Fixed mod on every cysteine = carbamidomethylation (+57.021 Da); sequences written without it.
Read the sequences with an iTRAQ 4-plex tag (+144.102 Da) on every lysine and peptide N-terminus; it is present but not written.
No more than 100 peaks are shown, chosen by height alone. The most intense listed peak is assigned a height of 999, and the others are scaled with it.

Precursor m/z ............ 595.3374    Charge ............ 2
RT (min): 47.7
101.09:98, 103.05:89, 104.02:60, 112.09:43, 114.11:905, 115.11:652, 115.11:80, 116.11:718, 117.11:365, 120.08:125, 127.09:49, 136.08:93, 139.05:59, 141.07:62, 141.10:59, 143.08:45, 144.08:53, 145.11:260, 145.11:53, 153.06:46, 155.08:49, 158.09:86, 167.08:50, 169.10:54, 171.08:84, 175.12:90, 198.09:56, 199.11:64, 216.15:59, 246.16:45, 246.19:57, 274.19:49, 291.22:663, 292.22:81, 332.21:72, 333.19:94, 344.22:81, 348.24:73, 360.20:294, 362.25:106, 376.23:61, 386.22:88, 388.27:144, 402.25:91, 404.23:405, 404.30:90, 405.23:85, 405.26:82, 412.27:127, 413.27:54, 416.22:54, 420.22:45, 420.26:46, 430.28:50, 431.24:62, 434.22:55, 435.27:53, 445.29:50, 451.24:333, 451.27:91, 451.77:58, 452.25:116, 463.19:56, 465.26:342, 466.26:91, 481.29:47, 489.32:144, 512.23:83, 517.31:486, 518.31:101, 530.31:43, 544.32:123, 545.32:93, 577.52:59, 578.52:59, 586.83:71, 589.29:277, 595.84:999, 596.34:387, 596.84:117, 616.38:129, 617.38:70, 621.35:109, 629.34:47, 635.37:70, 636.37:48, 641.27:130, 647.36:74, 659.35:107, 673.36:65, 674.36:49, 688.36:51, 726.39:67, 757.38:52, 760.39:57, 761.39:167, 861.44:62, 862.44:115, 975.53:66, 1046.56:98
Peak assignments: 112.09 imm. R-17, 114.11 tag reporter, 115.11 tag reporter, 115.11 tag reporter, 116.11 tag reporter, 117.11 tag reporter, 145.11 cleaved tag, 158.09 y1-17, 175.12 y1, 216.15 b1, 246.16 y2, 360.20 y3, 412.27 b3-18, 413.27 b3-18 M+1, 430.28 b3, 431.24 y4, 489.32 a4, 517.31 b4, 518.31 b4 M+1, 544.32 y5, 586.83 prec-17(2+), 673.36 y6, 674.36 y6 M+1, 760.39 y7, 861.44 y8
Proposed peptide: ALTSELANAR
Assignment confidence: 99%
Calculated monoisotopic mass: 1188.6584 Da
Error: +1.5 ppm
Explained intensity: 37%
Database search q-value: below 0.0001

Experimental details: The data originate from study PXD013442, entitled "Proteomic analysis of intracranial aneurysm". This one is from Homo sapiens. The study examines the proteomic basis of intracranial aneurysm formation, rupture and subsequent cerebral vasospasm. Pooled brain vessel tissue and serum from three patient subgroups with intracranial aneurysm and a control group without cerebrovascular disorder were compared by iTRAQ labelling, with each run holding all four groups. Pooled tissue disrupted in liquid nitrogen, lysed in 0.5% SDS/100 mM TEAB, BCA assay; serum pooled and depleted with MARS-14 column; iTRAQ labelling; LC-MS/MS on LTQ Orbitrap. The sample was digested using trypsin. These are HCD spectra acquired on LTQ Orbitrap.